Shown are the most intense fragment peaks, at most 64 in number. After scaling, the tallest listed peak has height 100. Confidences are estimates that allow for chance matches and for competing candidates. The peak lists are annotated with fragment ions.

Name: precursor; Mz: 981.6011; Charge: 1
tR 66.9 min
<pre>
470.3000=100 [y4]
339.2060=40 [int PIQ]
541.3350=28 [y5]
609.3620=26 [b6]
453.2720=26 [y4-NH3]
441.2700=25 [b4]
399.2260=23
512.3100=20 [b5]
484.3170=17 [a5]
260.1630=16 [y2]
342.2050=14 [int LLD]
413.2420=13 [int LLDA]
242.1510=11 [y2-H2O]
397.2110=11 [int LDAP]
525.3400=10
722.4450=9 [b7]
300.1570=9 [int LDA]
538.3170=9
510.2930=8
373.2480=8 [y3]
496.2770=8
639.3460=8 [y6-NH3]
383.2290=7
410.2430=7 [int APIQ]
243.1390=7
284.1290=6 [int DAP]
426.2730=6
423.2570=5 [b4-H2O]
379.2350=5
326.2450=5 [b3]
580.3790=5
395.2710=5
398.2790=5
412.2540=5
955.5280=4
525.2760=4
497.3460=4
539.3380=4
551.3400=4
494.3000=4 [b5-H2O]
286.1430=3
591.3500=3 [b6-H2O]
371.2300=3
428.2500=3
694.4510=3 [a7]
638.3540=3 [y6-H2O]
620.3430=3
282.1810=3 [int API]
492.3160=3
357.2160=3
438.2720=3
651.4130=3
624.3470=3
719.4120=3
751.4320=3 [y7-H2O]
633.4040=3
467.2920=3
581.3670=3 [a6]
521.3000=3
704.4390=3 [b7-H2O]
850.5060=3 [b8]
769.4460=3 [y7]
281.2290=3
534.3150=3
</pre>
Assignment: VLLDAPIQL - firm, 99%
Formula: C46H80N10O13; Theoretical neutral mass: 980.5906 Da; Explained intensity: 72%; Bond coverage: 7 of 8; Protein match: ATP-binding cassette sub-family F member 3 (ABCF3, Q9NUQ8); Position in protein: 85-93; Protein's organism: Homo sapiens; Neutral mass: 980.594 Da

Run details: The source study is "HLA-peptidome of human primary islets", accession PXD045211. Material from Homo sapiens was analysed. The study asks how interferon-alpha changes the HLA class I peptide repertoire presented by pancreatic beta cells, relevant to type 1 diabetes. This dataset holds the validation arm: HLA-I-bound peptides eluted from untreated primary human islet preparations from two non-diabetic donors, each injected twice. Sample conditions: material: pancreatic islets; clinical group: non-diabetic donor; treatment: none (untreated); extract: HLA class I-bound peptides (W6/32 immunoprecipitation). Enzyme field: none; sample not digested. The experiment used timsTOF SCP as its mass spectrometer.